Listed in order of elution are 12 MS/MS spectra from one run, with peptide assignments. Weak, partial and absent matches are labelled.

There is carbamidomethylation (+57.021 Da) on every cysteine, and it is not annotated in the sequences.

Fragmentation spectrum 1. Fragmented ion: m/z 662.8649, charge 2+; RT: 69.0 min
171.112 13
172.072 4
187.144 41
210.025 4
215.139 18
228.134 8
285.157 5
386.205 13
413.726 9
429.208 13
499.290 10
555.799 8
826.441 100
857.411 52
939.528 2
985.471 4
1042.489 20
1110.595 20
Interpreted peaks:
| m/z | ion |
|---|---|
| 826.441 | y_7+ |
| 187.144 | a_2+ |
| 1110.595 | y_10+ |
| 215.139 | b_2+ |
| 171.112 | LG internal |
| 386.205 | b_4+ |
| 499.290 | b_5+ |
| 413.726 | y_7++ |
| 555.799 | y_10++ |
| 228.134 | NL internal |
| 285.157 | LGN internal |
| 172.072 | GN internal |
| 939.528 | y_8+ |
First choice: TLGNLPAEERPK
Estimated confidence: 90%
Runners-up: none close
Mass error: +0.4 ppm
Matched intensity: 73%

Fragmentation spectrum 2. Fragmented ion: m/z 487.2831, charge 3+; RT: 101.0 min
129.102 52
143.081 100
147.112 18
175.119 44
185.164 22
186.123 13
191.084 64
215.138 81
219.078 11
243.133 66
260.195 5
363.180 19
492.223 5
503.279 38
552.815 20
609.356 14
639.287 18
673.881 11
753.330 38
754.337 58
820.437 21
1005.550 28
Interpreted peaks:
| m/z | ion |
|---|---|
| 215.138 | a_2+ |
| 243.133 | b_2+ |
| 129.102 | y_1-H2O+ |
| 503.279 | y_10++ |
| 1005.550 | y_10+ |
| 820.437 | y_8+ |
| 552.815 | y_11++ |
| 147.112 | y_1+ |
| 609.356 | y_12++ |
| 186.123 | GK internal |
| 673.881 | y_13++ |
| 260.195 | y_2+ |
First choice: IELVGKDGSTTVLK
Estimated confidence: 99%
Runners-up: none close
Mass error: -1.3 ppm
Matched intensity: 49%

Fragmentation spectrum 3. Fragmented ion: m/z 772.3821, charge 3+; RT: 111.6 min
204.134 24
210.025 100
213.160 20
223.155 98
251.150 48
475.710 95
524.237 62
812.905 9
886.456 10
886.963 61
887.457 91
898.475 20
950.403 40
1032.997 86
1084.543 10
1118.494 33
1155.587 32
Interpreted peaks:
| m/z | ion |
|---|---|
| 223.155 | a_2+ |
| 475.710 | b_8++ |
| 1032.997 | y_18++ |
| 524.237 | b_9++ |
| 251.150 | b_2+ |
| 950.403 | b_8+ |
| 1155.587 | y_10+ |
| 204.134 | y_2+ |
| 898.475 | y_8+ |
| 1084.543 | y_9+ |
First choice: HIGHDFENPLAWSHNKVEGK
Estimated confidence: 90%
Runners-up: none close
Mass error: +0.1 ppm
Matched intensity: 61%

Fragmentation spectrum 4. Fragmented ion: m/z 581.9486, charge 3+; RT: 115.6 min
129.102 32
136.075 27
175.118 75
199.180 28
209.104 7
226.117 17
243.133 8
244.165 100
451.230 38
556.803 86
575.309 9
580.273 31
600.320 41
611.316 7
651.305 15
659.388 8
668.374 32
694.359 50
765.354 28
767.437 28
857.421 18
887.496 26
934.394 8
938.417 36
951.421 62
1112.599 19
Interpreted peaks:
| m/z | ion |
|---|---|
| 175.118 | y_1+ |
| 951.421 | y_8+ |
| 694.359 | b_6+ |
| 451.230 | y_3+ |
| 580.273 | y_4+ |
| 765.354 | y_6+ |
| 136.075 | Y immonium |
| 226.117 | y_3++ |
| 651.305 | y_5+ |
| 934.394 | y_8-NH3+ |
First choice: KMIASYVGENAEFER
Estimated confidence: 99%
Runners-up: none close
Mass error: -3.3 ppm
Matched intensity: 42%

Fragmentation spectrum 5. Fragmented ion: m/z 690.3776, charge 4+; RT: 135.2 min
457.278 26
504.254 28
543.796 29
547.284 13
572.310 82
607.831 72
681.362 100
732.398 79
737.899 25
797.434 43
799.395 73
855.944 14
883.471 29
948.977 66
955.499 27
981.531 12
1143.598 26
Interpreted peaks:
| m/z | ion |
|---|---|
| 681.362 | y_14++ |
| 572.310 | y_12++ |
| 732.398 | y_7+ |
| 607.831 | y_13++ |
| 543.796 | y_11++ |
| 883.471 | y_18++ |
| 955.499 | b_20-H2O++ |
| 457.278 | b_5+ |
| 1143.598 | y_12+ |
| 737.899 | y_15++ |
| 547.284 | y_5+ |
| 981.531 | y_20++ |
First choice: AGLKSPDKPVGSFLFAGPTGVGKTEAAR
Estimated confidence: 90%
Runners-up: none close
Mass error: -0.0 ppm
Matched intensity: 70%

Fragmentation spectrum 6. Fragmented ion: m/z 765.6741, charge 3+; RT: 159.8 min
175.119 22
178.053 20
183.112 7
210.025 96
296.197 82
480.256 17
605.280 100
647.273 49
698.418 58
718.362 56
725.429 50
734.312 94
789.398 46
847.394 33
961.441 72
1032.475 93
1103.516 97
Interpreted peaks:
| m/z | ion |
|---|---|
| 605.280 | y_5+ |
| 718.362 | y_6+ |
| 789.398 | y_7+ |
| 175.119 | y_1+ |
First choice: GDIM(+15.99)ADGPSTDMGELALGQNMR
Estimated confidence: 30%
Runners-up: GDIMADGPSTDM(+15.99)GELALGQNMR (prob. 25%)
The peaks do not settle the modification site.

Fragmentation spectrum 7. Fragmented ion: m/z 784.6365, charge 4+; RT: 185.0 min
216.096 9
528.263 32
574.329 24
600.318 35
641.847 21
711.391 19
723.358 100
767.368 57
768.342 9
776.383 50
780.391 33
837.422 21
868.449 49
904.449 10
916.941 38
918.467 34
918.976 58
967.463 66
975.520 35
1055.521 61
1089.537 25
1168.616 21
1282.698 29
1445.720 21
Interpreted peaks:
| m/z | ion |
|---|---|
| 723.358 | y_13++ |
| 967.463 | y_17++ |
| 1055.521 | y_10+ |
| 776.383 | b_8+ |
| 916.941 | y_16++ |
| 780.391 | prec-NH3++++ |
| 528.263 | y_10++ |
| 1089.537 | b_11+ |
| 574.329 | y_6+ |
| 1445.720 | y_13+ |
| 1168.616 | y_11+ |
| 711.391 | y_7+ |
| 904.449 | b_9+ |
| 216.096 | SQ internal |
First choice: GSDAGKFLQGQLTCNINYLSQEHASLGAR
Estimated confidence: 90%
Runners-up: none close
Mass error: -1.1 ppm
Matched intensity: 59%

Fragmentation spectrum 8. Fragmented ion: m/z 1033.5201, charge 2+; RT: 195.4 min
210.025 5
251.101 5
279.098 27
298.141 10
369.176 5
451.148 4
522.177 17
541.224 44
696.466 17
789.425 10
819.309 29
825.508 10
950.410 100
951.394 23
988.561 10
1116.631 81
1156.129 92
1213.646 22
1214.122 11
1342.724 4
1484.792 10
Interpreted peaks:
| m/z | ion |
|---|---|
| 950.410 | y_9+ |
| 1116.631 | b_9+ |
| 541.224 | PEAAGD internal |
| 279.098 | DY internal |
| 696.466 | b_6+ |
| 1484.792 | b_13+ |
| 825.508 | b_7+ |
| 298.141 | PEA internal |
| 251.101 | DY-CO internal |
| 369.176 | PEAA internal |
| 451.148 | GDYD internal |
| 1342.724 | b_11+ |
First choice: LKLLEVEYQPEAAGDYDL
Estimated confidence: 90%
Runners-up: none close
Mass error: +0.0 ppm
Matched intensity: 59%

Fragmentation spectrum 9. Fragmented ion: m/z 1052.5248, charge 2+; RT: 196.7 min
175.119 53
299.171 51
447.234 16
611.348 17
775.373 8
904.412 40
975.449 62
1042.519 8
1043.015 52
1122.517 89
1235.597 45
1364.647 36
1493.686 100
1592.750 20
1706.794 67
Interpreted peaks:
| m/z | ion |
|---|---|
| 1493.686 | y_13+ |
| 1122.517 | y_10+ |
| 1706.794 | y_15+ |
| 975.449 | y_9+ |
| 175.119 | y_1+ |
| 299.171 | b_3+ |
| 1235.597 | y_11+ |
| 904.412 | y_8+ |
| 1364.647 | y_12+ |
| 1592.750 | y_14+ |
| 611.348 | b_6+ |
| 447.234 | y_4+ |
| 775.373 | y_7+ |
First choice: ALNVNVEELFAEEQAGQSR
Estimated confidence: 90%
Runners-up: none close
Mass error: +5.6 ppm
Matched intensity: 91%

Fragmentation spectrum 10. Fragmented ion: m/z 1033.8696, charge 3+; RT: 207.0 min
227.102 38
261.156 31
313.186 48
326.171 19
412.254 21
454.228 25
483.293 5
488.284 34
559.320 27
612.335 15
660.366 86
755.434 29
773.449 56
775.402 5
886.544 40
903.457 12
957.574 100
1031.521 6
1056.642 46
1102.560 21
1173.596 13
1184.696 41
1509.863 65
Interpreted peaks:
| m/z | ion |
|---|---|
| 957.574 | y_9+ |
| 660.366 | y_6+ |
| 1509.863 | y_14+ |
| 773.449 | y_7+ |
| 313.186 | b_3+ |
| 1056.642 | y_10+ |
| 1184.696 | y_11+ |
| 886.544 | y_8+ |
| 227.102 | PE internal |
| 488.284 | y_4+ |
| 261.156 | y_2+ |
| 755.434 | y_14++ |
| 559.320 | y_5+ |
| 454.228 | PEVQ internal |
| 1102.560 | b_10+ |
| 412.254 | b_4+ |
| 326.171 | PEV internal |
| 612.335 | b_6+ |
| 1173.596 | b_11+ |
| 903.457 | b_8+ |
| 1031.521 | b_9+ |
| 775.402 | b_7+ |
| 483.293 | b_5+ |
First choice: AQIVAEYQQAAGDTGSPEVQVALLTANINK
Estimated confidence: 98%
Runners-up: none close
Mass error: -0.5 ppm
Matched intensity: 100%

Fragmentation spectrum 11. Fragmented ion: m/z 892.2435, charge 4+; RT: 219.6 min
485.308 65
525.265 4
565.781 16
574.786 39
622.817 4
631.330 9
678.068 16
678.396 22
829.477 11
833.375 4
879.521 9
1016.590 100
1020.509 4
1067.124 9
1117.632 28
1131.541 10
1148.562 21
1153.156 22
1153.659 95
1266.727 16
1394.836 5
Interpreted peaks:
| m/z | ion |
|---|---|
| 1016.590 | y_19++ |
| 1153.659 | y_11+ |
| 485.308 | y_4+ |
| 574.786 | b_11++ |
| 1117.632 | y_21++ |
| 1153.156 | y_22++ |
| 678.396 | y_19+++ iso1 |
| 1148.562 | b_11+ |
| 565.781 | b_11-H2O++ |
| 1266.727 | y_12+ |
| 678.068 | y_19+++ |
| 829.477 | y_8+ |
| 1131.541 | b_11-NH3+ |
| 631.330 | b_12++ |
| 1067.124 | y_20++ |
| 1394.836 | y_13+ |
| 525.265 | PEANI internal |
| 1020.509 | b_10+ |
| 833.375 | b_8-NH3+ |
| 622.817 | b_12-NH3++ |
First choice: QVGDHLAELGQLATTPEANIIKLPNISASVPQLK
Estimated confidence: 90%
Runners-up: none close
Mass error: -1.9 ppm
Matched intensity: 98%

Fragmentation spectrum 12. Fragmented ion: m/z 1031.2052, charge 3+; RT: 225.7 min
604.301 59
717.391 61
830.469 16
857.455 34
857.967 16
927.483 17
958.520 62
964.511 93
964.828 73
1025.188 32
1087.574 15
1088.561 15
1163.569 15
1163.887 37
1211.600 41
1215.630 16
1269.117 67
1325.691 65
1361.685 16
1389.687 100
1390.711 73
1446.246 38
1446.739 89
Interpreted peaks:
| m/z | ion |
|---|---|
| 1389.687 | y_24++ |
| 1446.739 | y_25++ iso1 |
| 1269.117 | y_21++ |
| 1325.691 | y_22++ |
| 958.520 | y_8+ |
| 717.391 | y_6+ |
| 604.301 | y_5+ |
| 1211.600 | y_20++ |
| 1446.246 | y_25++ |
| 857.455 | b_16++ |
| 1025.188 | prec-H2O+++ |
| 830.469 | y_7+ |
| 1215.630 | y_10+ |
| 1361.685 | y_11-NH3+ |
| 1087.574 | y_9+ |
First choice: SLLGALDMTLRLDKADYQEQLITEQAR
Estimated confidence: 90%
Runners-up: none close
Mass error: -2.6 ppm
Matched intensity: 68%

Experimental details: Species: Pseudomonas putida KT2440. Sample details: strain: PaW85 (KT2440 isogenic); material: whole cells; genotype: wild type; medium: M9 glucose + casamino acids; time: mid-log phase. Proteins were digested with trypsin. The instrument used was LTQ Orbitrap XL.